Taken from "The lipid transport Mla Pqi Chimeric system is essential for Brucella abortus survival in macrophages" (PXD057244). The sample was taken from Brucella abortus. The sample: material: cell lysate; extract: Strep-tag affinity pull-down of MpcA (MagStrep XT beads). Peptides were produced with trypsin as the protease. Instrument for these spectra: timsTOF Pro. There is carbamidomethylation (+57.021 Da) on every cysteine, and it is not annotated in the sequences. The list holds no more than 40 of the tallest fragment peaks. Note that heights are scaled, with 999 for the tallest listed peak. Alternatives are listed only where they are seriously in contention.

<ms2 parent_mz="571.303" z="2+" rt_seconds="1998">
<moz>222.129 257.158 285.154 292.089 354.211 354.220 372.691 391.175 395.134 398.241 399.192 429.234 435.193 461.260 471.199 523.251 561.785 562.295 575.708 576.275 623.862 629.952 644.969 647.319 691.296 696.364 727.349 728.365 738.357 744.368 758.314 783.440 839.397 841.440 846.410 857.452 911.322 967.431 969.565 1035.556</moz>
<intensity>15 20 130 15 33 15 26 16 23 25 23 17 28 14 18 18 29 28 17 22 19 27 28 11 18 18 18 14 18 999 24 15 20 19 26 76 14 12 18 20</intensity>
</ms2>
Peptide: GNLIPADWQK - 0.99
Calculated monoisotopic mass: 1140.5928 Da
Backbone bonds with an ion: 5 of 9
Species: Brucella abortus
Observed mass: 1140.591 Da
Residues the ladder does not order: G1-L3, W8-K10
Identified fragments:
ion	m/z
a3+	257.16
b3+	285.15
y6++	372.69
b4+	398.24
y7++	429.23
y3+	461.26
parent-H2O++	562.30
y4+	576.28
y5+	647.32
y6-NH3+	727.35
y6+	744.37
y7+	857.45